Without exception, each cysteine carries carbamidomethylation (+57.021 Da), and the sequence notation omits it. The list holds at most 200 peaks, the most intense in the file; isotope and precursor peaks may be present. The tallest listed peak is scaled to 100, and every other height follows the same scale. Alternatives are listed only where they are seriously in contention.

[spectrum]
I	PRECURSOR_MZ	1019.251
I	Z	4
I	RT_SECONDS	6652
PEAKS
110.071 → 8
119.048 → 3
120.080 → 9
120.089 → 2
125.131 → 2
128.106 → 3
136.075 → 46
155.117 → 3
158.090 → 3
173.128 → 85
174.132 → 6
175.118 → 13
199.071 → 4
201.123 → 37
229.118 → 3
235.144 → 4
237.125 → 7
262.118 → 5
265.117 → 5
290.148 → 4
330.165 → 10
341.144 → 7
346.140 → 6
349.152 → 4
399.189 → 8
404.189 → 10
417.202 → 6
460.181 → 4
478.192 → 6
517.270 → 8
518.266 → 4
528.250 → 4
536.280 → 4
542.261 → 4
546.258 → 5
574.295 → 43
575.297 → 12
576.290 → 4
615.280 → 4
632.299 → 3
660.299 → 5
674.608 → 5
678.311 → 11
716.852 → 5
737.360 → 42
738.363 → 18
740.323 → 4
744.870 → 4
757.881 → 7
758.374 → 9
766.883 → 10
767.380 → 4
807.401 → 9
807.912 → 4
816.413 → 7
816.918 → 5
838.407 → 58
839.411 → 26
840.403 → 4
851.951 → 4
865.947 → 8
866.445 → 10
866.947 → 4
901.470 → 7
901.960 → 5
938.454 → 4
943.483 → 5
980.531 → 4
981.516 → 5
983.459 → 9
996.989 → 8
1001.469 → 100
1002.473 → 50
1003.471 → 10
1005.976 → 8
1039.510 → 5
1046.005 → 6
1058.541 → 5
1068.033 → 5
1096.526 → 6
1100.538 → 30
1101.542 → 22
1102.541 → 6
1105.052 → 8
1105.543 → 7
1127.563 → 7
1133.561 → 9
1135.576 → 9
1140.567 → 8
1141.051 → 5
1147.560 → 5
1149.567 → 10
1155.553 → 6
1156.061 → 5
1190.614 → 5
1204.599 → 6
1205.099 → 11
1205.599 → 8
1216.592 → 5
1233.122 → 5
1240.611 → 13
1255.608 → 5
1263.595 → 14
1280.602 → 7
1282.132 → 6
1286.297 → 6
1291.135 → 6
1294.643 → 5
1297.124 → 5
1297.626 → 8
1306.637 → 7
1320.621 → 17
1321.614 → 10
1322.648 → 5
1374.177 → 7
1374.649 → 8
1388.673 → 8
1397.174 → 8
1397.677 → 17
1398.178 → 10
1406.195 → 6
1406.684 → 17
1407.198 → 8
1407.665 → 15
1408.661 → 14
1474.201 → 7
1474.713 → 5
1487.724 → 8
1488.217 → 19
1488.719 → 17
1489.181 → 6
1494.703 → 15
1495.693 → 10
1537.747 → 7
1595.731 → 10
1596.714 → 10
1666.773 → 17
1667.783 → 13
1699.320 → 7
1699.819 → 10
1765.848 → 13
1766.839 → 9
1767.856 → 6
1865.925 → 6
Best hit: TVESFNPGADLSHVELGAFHTVVATSSGYVYTYGLNDR (confidence 90%)
Mods: none
Chemical formula: C182H269N47O60
Calculated monoisotopic mass: 4072.9443 Da
Backbone bonds with an ion: 20 of 37
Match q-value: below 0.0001
Observed mass: 4072.975 Da
Order not shown by the fragments: T1-V2, F5-N6, P7-V22
Ion assignments:
| m/z | ion |
|---|---|
| 110.07 | imm(H) |
| 120.08 | imm(F) |
| 136.08 | imm(Y) |
| 158.09 | y1-NH3 |
| 173.13 | a2 |
| 174.13 | a2 iso1 |
| 175.12 | y1 |
| 201.12 | b2 |
| 229.12 | internal-VE |
| 237.13 | internal-YT-CO |
| 262.12 | internal-FN |
| 265.12 | internal-YT |
| 290.15 | y2 |
| 330.17 | b3 |
| 341.14 | internal-PGAD |
| 349.15 | internal-SFN |
| 399.19 | b4-H2O |
| 404.19 | y3 |
| 417.20 | b4 |
| 478.19 | internal-ESFN |
| 517.27 | y4 |
| 542.26 | y9-NH3(2+) |
| 546.26 | b5-H2O |
| 574.30 | y5 |
| 575.30 | y5 iso1 |
| 632.30 | y10(2+) |
| 660.30 | b6-H2O |
| 678.31 | b6 |
| 737.36 | y6 |
| 738.36 | y6 iso1 |
| 838.41 | y7 |
| 839.41 | y7 iso1 |
| 840.40 | b16-NH3(2+) |
| 983.46 | y8-H2O |
| 1001.47 | y8 |
| 1002.47 | y8 iso1 |
| 1003.47 | y8 iso2 |
| 1046.01 | b20-H2O(2+) |
| 1096.53 | b21-H2O(2+) |
| 1100.54 | y9 |
| 1101.54 | y9 iso1 |
| 1102.54 | y9 iso2 |
| 1204.60 | b23(2+) |
| 1205.10 | b23(2+) iso1 |
| 1205.60 | b23(2+) iso2 |
| 1263.60 | y10 |
| 1282.13 | b25-NH3(2+) |
| 1320.62 | y11 |
| 1321.61 | y11 iso1 |
| 1397.17 | b28-H2O(2+) |
| 1397.68 | b28-NH3(2+) |
| 1398.18 | b28-NH3(2+) iso1 |
| 1406.20 | b28(2+) |
| 1407.67 | y12 |
| 1408.66 | y12 iso1 |
| 1487.72 | b29(2+) |
| 1488.22 | b29(2+) iso1 |
| 1488.72 | b29(2+) iso2 |
| 1494.70 | y13 |
| 1595.73 | y14 |
| 1666.77 | y15 |
| 1667.78 | y15 iso1 |
| 1765.85 | y16 |
| 1766.84 | y16 iso1 |
| 1767.86 | y16 iso2 |

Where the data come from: Source organism: Toxoplasma gondii ME49. Sample details: strain: ME49; extract: in-gel tryptic digest. Protein digestion was performed with trypsin. Recorded on Orbitrap Eclipse.